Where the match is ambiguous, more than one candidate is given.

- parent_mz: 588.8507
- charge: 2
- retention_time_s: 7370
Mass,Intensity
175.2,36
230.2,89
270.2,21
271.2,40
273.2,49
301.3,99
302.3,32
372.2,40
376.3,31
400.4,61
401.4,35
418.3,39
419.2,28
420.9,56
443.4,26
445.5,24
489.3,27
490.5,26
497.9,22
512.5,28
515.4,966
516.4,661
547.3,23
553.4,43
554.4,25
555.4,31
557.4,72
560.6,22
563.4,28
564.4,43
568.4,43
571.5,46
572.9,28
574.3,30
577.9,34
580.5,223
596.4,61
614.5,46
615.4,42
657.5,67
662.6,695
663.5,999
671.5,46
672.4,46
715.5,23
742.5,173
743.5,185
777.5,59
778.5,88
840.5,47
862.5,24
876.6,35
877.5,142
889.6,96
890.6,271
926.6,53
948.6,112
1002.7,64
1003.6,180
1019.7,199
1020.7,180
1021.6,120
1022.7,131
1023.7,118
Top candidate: (+229.16)-AVDVGAFLR
Probability correct: 99%
Monoisotopic mass: 1175.6865 Da
Explained intensity: 36%
Cleavages seen: 8 of 8
Protein: Centromere protein T (CENPT, Q96BT3)
Protein positions: 216-224
Measured neutral mass: 1175.687 Da
Order not fixed by the main ion series: none
Ion assignments: 175.2 is y_1 | 270.2 is y_2-H2O | 271.2 is y_2-NH3 | 273.2 is a_1 | 301.3 is b_1 | 400.4 is b_2 | 418.3 is y_3-NH3 | 489.3 is y_4-NH3 | 515.4 is b_3 | 563.4 is y_5 | 596.4 is b_4-H2O | 614.5 is b_4 | 662.6 is y_6 | 671.5 is b_5 | 742.5 is b_6 | 777.5 is y_7 | 876.6 is y_8 | 889.6 is b_7 | 1002.7 is b_8

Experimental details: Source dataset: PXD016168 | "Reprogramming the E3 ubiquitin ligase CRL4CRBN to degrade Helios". The sample under study is from Homo sapiens. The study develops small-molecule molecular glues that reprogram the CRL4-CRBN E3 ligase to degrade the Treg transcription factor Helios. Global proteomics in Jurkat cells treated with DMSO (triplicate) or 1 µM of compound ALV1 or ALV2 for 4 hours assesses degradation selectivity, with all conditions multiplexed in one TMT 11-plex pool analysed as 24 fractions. Sample details: run type: fraction series; strain: Jurkat; material: cells; health: T-cell acute lymphoblastic leukemia cell line; time: 4 hours; tmt channels: vehicle (DMSO) x3, ALV1 1 µM, ALV2 1 µM; fraction: 18. The digesting enzyme was trypsin. Instrument and fragmentation method: Orbitrap Fusion Lumos, CID. The fragment scans are low resolution (about ±0.5 m/z).